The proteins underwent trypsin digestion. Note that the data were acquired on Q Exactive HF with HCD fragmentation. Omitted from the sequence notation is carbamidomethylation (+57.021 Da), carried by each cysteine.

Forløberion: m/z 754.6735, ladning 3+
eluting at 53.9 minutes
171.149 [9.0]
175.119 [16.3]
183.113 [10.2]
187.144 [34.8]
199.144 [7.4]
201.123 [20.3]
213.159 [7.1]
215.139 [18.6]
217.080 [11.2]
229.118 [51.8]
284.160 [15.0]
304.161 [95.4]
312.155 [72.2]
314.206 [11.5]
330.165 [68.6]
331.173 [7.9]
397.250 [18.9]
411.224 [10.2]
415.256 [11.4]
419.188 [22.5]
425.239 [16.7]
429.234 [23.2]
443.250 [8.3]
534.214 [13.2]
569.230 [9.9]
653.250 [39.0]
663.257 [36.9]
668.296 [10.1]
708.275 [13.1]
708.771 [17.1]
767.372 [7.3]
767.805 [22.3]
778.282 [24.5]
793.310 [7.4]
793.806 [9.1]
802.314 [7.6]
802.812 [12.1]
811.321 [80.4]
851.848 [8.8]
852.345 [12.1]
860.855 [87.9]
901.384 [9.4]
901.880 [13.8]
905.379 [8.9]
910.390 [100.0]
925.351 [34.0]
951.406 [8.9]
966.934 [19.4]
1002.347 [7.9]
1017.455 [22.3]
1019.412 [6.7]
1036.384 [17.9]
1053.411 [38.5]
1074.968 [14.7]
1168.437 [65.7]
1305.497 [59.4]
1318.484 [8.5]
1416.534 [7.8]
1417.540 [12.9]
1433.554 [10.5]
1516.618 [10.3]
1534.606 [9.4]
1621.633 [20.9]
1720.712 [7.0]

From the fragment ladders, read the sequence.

The 3+ precursor at m/z 754.6735 corresponds to a neutral mass of 2260.999 Da.

y series, read from the C-terminus, beginning at water plus a proton (19.018):
y1 175.119: +156.101 = R
y2 304.161: +129.042 = E
y3 419.188: +115.027 = D
y4 534.214: +115.026 = D
y5 663.257: +129.043 = E
y6 778.282: +115.025 = D
y7 925.351: +147.069 = F
y8 1053.411: +128.060 = Q
y9 1168.437: +115.026 = D
y10 1305.497: +137.060 = H
y11 1433.554: +128.057 = Q
y12 1534.606: +101.052 = T
y13 1621.633: +87.027 = S
y14 1720.712: +99.079 = V
From: last y ion; to: whole peptide (MH+); difference: 541.29 = a gap, not read here

b series, N-terminal end first, starting from the mass of a proton (1.007):
b2 229.118: +228.111 = a mass that would fit D + L/I, or E + V, or M + P
b3 330.165: +101.047 = T
b4 443.250: +113.085 = L/I

Between the cleavages of b 443.250 and y 1720.712, by the precursor mass: 99.05 = V

Sequence with mass gaps: [gap 228.111]TLVVSTQHDQFDEDDER. L is written for L/I.

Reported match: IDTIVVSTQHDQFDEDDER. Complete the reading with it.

228.111: ID, 228.111 by calculation
Whole peptide: calculated 2261.008 Da, measured 2260.999.

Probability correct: 99%
What each peak is: 910.390 (y15++) | 304.161 (y2) | 860.855 (y14++) | 811.321 (y13++) | 312.155 (b3-H2O) | 330.165 (b3) | 1168.437 (y9) | 1305.497 (y10) | 229.118 (b2) | 653.250 (y10++) | 1053.411 (y8) | 663.257 (y5) | 187.144 (int TI-CO) | 925.351 (y7) | 778.282 (y6) | 429.234 (int DTIV) | 419.188 (y3) | 1017.455 (y17++) | 767.805 (y12++) | 1621.633 (y13) | 201.123 (a2) | 966.934 (y16++) | 215.139 (int TI) | 1036.384 (y8-NH3) | 708.771 (y11-NH3++) | 425.239 (b4-H2O) | 175.119 (y1) | 1074.968 (y18++) | 901.880 (y15-NH3++) | 534.214 (y4) | 708.275 (y11-H2O++) | 1417.540 (y11-NH3 isotope) | 852.345 (y14-NH3++) | 802.812 (y13-NH3++) | 314.206 (int TIV) | 415.256 (a4) | 217.080 (int DT) | 1433.554 (y11) | 1534.606 (y12) | 901.384 (y15-H2O++) | 171.149 (int VV-CO) | 851.848 (y14-H2O++) | 443.250 (b4) | 1416.534 (y11-NH3) | 802.314 (y13-H2O++) | 199.144 (int VV) | 213.159 (int IV) | 1720.712 (y14)